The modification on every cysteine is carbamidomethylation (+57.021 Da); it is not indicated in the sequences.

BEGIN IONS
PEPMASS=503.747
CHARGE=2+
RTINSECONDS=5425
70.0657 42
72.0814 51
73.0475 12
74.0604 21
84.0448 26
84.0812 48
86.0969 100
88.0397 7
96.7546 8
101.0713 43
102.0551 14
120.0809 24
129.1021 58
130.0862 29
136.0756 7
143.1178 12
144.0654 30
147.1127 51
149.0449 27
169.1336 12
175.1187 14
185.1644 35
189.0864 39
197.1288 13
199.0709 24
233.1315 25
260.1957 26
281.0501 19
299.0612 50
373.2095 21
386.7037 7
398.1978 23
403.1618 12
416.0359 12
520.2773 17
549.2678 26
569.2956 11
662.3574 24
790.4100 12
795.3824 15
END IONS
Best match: DTQICELK [very strong]
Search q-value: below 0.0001; Observed mass: 1005.479 Da; Residues the ladder does not order: D1-T2, C5-E6
Matched peaks: {"imm. T": 74.0604, "imm. E-H2O": 84.0448, "imm. K-NH3": 84.0812, "imm. L/I": 86.0969, "a(1)": 88.0397, "imm. Q": 101.0713, "imm. E": 102.0551, "y(1)-H2O": 129.1021, "y(1)-NH3": 130.0862, "y(1)": 147.1127, "a(2)": 189.0864, "b(2)-H2O": 199.0709, "y(2)": 260.1957, "y(6)-H2O^2": 386.7037, "int. ICE": 403.1618, "y(4)": 549.2678, "y(5)": 662.3574, "y(6)": 790.4100}

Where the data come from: organism=Trichoplax sp. H2. Recorded for this sample: material: whole animals. Proteolysis: trypsin. Fragmentation by HCD; spectra measured on Q Exactive.